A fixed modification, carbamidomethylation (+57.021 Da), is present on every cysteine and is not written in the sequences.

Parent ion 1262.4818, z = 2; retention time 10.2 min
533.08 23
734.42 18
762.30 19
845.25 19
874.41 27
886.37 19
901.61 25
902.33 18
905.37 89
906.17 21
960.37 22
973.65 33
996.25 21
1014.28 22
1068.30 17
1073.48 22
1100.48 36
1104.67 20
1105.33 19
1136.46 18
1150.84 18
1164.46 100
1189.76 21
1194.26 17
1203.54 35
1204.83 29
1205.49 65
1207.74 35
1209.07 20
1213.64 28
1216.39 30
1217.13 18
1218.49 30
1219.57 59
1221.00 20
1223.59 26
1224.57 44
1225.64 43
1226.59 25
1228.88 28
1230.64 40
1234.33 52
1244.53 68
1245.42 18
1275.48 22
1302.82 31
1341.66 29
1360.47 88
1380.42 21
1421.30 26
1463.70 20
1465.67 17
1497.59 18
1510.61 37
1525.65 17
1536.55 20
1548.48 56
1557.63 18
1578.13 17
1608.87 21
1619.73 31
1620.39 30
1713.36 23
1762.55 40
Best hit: WKCDGDHDCADGSDEKDCTPR, 0.90
Modifications: only the fixed ones | Molecular formula: C98H146N32O41S3 | Theoretical neutral mass: 2522.9485 Da | Share of listed intensity explained: 23% | Backbone bonds with an ion: 5 of 20 | Protein: Prolow-density lipoprotein receptor-related protein 1 (Lrp1, Q91ZX7) | Location: 3593-3613 | Measured neutral mass: 2522.949 Da | Residues whose order the peaks leave open: W1-K2, C3-D6, H7-D8, C9-D11, G12-D14, E15-R21
Fragment assignments: 905.37 = y7, 1164.46 = y10, 1510.61 = y13, 1762.55 = y15, 1105.33 = y19++, 762.30 = b6, 1014.28 = b8, 1360.47 = b11, 996.25 = b8-H2O or b17++, 906.17 = y7 isotope

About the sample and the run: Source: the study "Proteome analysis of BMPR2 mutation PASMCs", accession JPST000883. Source species: Mus musculus. Sample conditions: material: pulmonary artery smooth muscle cells; genotype: BMPR2 mutant, PERK conditional knockout; treatment: hypoxia. Digestion was done with trypsin. Note that the instrument was Orbitrap Fusion ETD. Expect fragment mass errors of up to 0.5 m/z.